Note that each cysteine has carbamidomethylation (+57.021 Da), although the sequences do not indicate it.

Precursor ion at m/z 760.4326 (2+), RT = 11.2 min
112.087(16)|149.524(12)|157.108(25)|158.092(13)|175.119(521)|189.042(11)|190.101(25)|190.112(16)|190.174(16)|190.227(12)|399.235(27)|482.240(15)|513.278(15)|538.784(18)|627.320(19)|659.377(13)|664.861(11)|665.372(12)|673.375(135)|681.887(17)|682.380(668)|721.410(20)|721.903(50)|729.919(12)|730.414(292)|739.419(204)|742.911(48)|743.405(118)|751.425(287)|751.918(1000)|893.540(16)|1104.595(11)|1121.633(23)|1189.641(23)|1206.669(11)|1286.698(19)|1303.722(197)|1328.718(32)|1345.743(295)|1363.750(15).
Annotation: 112.087 (imm. R-NH3), 157.108 (y(1)-H2O), 158.092 (y(1)-NH3), 175.119 (y(1)), 399.235 (b(3)), 482.240 (b(8)++), 513.278 (b(4)), 538.784 (b(9)++), 627.320 (b(5)), 664.861 (b(11)-NH3++), 673.375 (b(11)++), 682.380 (y(11)++), 751.425 (p-H2O++), 751.918 (p-NH3++), 893.540 (y(7)), 1104.595 (y(9)-NH3), 1121.633 (y(9)), 1189.641 (b(10)), 1328.718 (b(11)-NH3), 1345.743 (b(11)), 1363.750 (y(11))
Assignment: RLENNHAQLLRR
Confidence: 99%
Mods: none
Molecular formula: C63H110N26O18
Monoisotopic mass: 1518.8491 Da
Explained intensity: 74%
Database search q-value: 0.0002
From protein: Caveolae-associated protein 2 (CAVIN2, O95810)
Protein positions: 141-152
Organism: Homo sapiens
Measured neutral mass: 1518.851 Da
Stretches of unproven order: L2-E3, H6-Q8

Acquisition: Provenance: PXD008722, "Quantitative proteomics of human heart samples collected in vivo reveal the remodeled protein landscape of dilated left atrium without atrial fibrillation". Organism(s): Homo sapiens. Peptides were generated by digestion with trypsin. Mass spectrometer Q Exactive, fragmentation HCD.